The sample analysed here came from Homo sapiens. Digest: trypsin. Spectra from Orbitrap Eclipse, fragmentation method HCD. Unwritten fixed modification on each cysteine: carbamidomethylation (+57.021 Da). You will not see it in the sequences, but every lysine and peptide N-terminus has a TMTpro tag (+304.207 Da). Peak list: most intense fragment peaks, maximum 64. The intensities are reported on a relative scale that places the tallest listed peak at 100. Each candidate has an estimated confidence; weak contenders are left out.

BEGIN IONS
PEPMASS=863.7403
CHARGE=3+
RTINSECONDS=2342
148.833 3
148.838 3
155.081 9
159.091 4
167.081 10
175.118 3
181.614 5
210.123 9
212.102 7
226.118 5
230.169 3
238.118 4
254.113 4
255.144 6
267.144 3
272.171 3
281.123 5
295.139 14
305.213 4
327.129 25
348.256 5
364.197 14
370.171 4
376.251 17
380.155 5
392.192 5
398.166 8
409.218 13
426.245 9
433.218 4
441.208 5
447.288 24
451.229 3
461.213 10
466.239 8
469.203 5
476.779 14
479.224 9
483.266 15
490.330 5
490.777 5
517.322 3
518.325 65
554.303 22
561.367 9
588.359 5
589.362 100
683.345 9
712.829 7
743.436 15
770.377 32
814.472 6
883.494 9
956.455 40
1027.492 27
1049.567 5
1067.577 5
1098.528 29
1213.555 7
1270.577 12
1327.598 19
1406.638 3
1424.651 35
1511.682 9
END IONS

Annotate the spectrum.
155.081 internal-PG, 159.091 imm. W, 175.118 y(1), 212.102 internal-PGG, 226.118 internal-APG, 255.144 y(2)-NH3, 272.171 y(2), 305.213 tag ion, 327.129 internal-PGGD, 348.256 a(1), 376.251 b(1), 398.166 internal-PGGDA, 409.218 y(4)-NH3, 426.245 y(4), 447.288 b(2), 466.239 y(5)-NH3, 469.203 internal-PGGDAA, 483.266 y(5), 490.330 a(3), 518.325 b(3), 554.303 y(6), 561.367 a(4), 589.362 b(4), 683.345 y(7), 712.829 y(15)^2+, 743.436 b(6), 770.377 y(8), 814.472 b(7), 883.494 b(8)-H3PO4, 956.455 y(9), 1027.492 y(10), 1067.577 b(10)-H3PO4, 1098.528 y(11), 1213.555 y(12), 1270.577 y(13), 1327.598 y(14), 1406.638 y(15)-H2O, 1424.651 y(15), 1511.682 y(16)

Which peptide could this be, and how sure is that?
1) AAAAPGAS[+79.9663]PSPGGDAAWSEAGPGPR (high)

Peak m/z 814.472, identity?
Peak at m/z 814.472, assigned b(7): the first 7 residues (AAAAPGA), charge 1+.

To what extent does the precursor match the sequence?
m/z calculated: 863.7400. Resulting error: +0.4 ppm.